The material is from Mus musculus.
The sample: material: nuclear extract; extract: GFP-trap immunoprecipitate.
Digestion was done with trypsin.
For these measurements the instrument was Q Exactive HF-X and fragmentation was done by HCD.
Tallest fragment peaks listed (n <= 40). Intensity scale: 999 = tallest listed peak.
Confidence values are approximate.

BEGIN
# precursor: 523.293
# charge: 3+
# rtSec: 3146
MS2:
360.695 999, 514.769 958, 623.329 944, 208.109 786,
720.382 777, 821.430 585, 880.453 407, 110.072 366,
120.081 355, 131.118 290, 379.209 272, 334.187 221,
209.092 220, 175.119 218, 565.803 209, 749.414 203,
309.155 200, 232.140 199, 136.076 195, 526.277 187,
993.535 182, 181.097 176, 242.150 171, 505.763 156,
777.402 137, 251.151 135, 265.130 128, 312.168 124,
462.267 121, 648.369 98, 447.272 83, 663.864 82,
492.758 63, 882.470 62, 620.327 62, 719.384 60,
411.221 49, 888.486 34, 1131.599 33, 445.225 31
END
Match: IQPVHIMTSVSSLR
Reliability: 0.99
Not ruled out: none
Modified residues: none
Elemental formula: C68H118N20O20S
Share of listed intensity explained: 23%
Backbone bonds with an ion: 8 of 13
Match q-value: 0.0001
Protein match: Histone-lysine N-methyltransferase EZH2 (Ezh2, Q61188)
Precursor neutral mass: 1566.857 Da
Peaks accounted for:
imm. H 110.072
y1 175.119
b2 242.150
int PVH 334.187
int PVHI 447.272
y4 462.267
y10++ 565.803
y6 648.369
y12++ 663.864
y13-NH3++ 719.384
y7 749.414
y8 880.453
y9 993.535
Further peaks fit a co-eluting peptide: QPTPPFFGR, 2+, precursor 523.77. Ions: y2 232.140, y3 379.209, y4 526.277, y5 623.329, y6 720.382, y7 821.430